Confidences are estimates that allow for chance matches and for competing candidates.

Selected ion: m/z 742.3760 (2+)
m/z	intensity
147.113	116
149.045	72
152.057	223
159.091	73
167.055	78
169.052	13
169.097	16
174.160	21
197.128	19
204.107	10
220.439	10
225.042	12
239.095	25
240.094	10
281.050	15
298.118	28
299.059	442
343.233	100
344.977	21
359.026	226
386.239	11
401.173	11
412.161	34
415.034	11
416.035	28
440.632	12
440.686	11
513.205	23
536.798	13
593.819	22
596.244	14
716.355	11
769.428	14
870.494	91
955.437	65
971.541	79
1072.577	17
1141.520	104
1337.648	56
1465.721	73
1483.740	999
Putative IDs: {"[Gln->pyro-Glu]-QWNTTQGRWPVK": "99%"}
Elemental formula: C68H98N20O18
Calculated monoisotopic mass: 1482.7368 Da
Explained intensity: 56%
Backbone bonds with an ion: 7 of 11
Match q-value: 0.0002
Protein: Large ribosomal subunit protein uL22 (rpl-17, Q9BL19)
Protein positions: 77-88
Observed mass: 1482.737 Da
Residues whose order the peaks leave open: Q1-W2, Q6-R8, P10-V11
Annotation: 1483.740 precursor | 147.113 y1 | 1141.520 b9 | 343.233 y3 | 870.494 y7 | 971.541 y8 | 159.091 imm(W) | 955.437 b8 | 1337.648 b11 | 412.161 b3 | 298.118 b2 | 513.205 b4 | 593.819 y10(2+) | 596.244 b5-H2O | 536.798 y9(2+)

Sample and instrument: The sample under study is from Caenorhabditis elegans. Experimental condition: material: whole worm lysate, RNA bait pulldown; time: gravid adult; medium: NGM plates with E. coli HB101. The enzyme used for digestion was trypsin. Run on Q Exactive. Peaks come from MaxQuant's processed lists, in which most multiply charged fragments are given as 1+.